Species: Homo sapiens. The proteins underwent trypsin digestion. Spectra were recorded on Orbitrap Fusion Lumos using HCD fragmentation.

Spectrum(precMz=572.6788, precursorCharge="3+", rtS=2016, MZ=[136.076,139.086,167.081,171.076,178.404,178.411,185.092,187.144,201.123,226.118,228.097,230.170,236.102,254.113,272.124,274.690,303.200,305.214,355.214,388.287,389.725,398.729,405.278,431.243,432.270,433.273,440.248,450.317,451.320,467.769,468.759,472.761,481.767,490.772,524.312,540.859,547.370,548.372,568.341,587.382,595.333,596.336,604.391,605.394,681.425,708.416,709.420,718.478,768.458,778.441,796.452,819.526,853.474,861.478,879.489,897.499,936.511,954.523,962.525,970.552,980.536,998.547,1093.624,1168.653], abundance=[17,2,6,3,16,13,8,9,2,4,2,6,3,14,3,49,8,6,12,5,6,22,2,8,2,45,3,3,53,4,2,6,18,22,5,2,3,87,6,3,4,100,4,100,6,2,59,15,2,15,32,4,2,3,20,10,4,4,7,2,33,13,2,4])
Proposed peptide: (+304.21)-QYLSTTLGPK(+304.21)
Est. probability: 99%
Calculated monoisotopic mass: 1715.0115 Da
Protein: Transcription factor E3 (TFE3, P19532)
Protein positions: 201-210
Observed mass: 1715.015 Da
Order not fixed by the main ion series: none
Identified fragments: [(136.076, "imm. Y"), (201.123, "internal LS"), (274.690, "y2^2"), (303.200, "y3^2"), (305.214, "intact tag"), (405.278, "a1"), (433.273, "b1"), (451.320, "y1"), (548.372, "y2"), (568.341, "a2"), (587.382, "y3-18"), (596.336, "b2"), (605.394, "y3"), (681.425, "a3"), (709.420, "b3"), (718.478, "y4"), (768.458, "a4"), (778.441, "b4-18"), (796.452, "b4"), (819.526, "y5"), (879.489, "b5-18"), (897.499, "b5"), (970.552, "a6"), (980.536, "b6-18"), (998.547, "b6"), (1093.624, "b7-18"), (1168.653, "b8")]